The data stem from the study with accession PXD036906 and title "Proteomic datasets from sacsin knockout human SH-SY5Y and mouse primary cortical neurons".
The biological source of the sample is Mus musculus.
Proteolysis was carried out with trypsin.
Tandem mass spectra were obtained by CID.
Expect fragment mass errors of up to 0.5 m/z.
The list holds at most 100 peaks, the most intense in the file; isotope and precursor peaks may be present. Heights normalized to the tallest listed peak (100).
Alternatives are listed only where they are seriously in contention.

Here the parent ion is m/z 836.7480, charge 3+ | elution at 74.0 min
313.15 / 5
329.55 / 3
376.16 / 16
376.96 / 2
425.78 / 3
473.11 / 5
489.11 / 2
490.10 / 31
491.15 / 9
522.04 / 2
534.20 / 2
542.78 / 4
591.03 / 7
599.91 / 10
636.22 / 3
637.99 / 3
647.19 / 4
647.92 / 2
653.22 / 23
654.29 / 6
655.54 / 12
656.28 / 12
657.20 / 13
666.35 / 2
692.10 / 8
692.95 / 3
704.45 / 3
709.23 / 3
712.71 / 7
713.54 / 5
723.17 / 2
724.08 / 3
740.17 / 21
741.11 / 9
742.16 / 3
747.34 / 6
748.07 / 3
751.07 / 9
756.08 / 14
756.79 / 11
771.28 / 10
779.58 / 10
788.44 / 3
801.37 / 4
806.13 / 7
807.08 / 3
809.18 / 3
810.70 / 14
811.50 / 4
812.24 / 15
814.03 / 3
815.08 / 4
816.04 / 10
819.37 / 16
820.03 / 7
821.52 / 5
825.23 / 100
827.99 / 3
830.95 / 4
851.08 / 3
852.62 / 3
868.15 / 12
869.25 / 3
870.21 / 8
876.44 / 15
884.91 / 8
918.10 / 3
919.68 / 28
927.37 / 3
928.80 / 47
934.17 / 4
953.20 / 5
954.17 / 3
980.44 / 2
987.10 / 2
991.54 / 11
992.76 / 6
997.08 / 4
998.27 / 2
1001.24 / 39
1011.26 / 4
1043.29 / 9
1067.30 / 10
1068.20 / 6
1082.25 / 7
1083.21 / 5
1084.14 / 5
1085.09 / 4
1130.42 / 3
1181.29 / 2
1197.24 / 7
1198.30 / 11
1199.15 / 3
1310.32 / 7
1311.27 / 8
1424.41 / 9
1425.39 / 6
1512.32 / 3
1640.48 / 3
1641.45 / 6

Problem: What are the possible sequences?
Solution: [TMT6plex]-YGEINFEDLNSEQSYNK[TMT6plex]
Conf.: 99%
Also possible: n/a

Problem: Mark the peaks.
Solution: y1 = 376.16 | y1+i = 376.96 | y2-NH3 = 473.11 | y2 = 490.10 | y2+i = 491.15 | y8^2 = 599.91 | y3 = 653.22 | y3+i = 654.29 | b9^2 = 655.54 | y9^2 = 656.28 | b4 = 692.10 | b4+i = 692.95 | b10^2 = 712.71 | y4-NH3 = 723.17 | y4 = 740.17 | y4+i = 741.11 | b11^2 = 756.08 | b5 = 806.13 | b5+i = 807.08 | y5 = 868.15 | y5+i = 869.25 | b13^2 = 884.91 | b14-H2O^2 or b14-NH3^2 = 919.68 | b14^2 = 928.80 | b6 = 953.20 | b6+i = 954.17 | b15-H2O^2 = 1001.24 | y7-NH3 or b16^2 = 1067.30 | b7 = 1082.25 | b7+i = 1083.21 | b8 = 1197.24 | y8 = 1198.30 | y8+i = 1199.15 | b9 = 1310.32 | y9 = 1311.27 | b10 = 1424.41 | b10+i = 1425.39 | b12 = 1640.48